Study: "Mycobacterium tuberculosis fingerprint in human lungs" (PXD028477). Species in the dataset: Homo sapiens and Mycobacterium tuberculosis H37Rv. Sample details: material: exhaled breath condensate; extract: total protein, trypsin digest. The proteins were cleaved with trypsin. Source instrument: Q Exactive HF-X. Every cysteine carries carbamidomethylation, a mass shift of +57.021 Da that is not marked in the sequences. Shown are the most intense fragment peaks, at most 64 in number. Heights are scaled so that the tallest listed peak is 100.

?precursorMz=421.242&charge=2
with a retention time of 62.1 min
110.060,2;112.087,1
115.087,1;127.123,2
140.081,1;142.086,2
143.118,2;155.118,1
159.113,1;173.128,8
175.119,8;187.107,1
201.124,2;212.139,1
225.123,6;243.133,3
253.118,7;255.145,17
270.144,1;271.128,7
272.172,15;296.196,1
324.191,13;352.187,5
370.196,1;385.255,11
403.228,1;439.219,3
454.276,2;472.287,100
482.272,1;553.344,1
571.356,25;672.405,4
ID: ELVDLPR, good
Theoretical neutral mass: 840.4705 Da
Explained intensity: 30%
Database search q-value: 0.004
Protein's organism: Mycobacterium tuberculosis
Peptide ends: one end was not made by the enzyme
Assigned peaks:
- 112.09: R-NH3 immonium
- 175.12: y1
- 225.12: b2-H2O
- 243.13: b2
- 255.15: y2-NH3
- 272.17: y2
- 324.19: b3-H2O
- 385.26: y3
- 439.22: b4-H2O
- 482.27: y4-H2O